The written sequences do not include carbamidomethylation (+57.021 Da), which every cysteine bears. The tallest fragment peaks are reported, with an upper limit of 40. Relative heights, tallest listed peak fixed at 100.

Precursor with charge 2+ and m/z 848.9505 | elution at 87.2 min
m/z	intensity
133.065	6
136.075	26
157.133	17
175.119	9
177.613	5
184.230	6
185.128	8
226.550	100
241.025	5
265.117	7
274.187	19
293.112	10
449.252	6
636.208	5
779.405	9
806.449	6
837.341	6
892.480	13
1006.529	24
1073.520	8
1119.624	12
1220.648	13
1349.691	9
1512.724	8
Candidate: AIYETLNLLNYDVR
Est. probability: 0.99
Modifications: none | Chemical formula: C77H121N19O24 | Cleavages seen: 9 of 13 | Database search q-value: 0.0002 | Stretches of unproven order: A1-I2, L9-D12
Fragment assignments: imm. Y at 136.075; y8 at 1006.529; y2 at 274.187; a2 at 157.133; y7 at 892.480; y10 at 1220.648; y9 at 1119.624; internal-YE at 293.112; y6 at 779.405; y1 at 175.119; y11 at 1349.691; b2 at 185.128; internal-YE-CO at 265.117

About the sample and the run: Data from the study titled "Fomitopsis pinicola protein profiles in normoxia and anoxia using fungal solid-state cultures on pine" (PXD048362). The analysed material came from Fomitopsis pinicola. The peptides come from proteins digested with trypsin. The spectra were recorded on Orbitrap Exploris 480.